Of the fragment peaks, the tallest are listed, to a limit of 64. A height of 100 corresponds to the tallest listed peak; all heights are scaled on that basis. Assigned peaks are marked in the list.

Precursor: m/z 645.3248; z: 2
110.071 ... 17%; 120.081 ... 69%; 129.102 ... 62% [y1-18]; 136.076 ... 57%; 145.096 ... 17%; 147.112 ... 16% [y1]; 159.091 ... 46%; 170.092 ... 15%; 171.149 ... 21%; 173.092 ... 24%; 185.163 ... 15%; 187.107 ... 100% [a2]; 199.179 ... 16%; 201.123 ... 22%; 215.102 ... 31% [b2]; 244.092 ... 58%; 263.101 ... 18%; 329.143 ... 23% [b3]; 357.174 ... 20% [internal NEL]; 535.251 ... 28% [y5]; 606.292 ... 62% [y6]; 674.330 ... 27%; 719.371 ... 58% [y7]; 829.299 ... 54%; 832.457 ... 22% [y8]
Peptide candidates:
1. DVNELLAAGMEK - 99%
Modified residues: none; Monoisotopic mass: 1288.6333 Da; Error: +1.4 ppm; Share of listed intensity explained: 47%; Backbone bonds with an ion: 7 of 11; Protein: Uncharacterized protein (THAPSDRAFT_23855, B8C7F9); Location: 49-60; Precursor neutral mass: 1288.635 Da

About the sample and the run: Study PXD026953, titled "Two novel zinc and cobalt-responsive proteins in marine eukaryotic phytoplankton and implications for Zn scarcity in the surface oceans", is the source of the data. Conditions of this sample: organism: Thalassiosira pseudonana; strain: CCMP1335; material: whole cells; treatment: zinc added (no cobalt); time: log phase; medium: EDTA-buffered trace metal seawater medium. Digestion was done with trypsin. The instrument in this experiment was Q Exactive.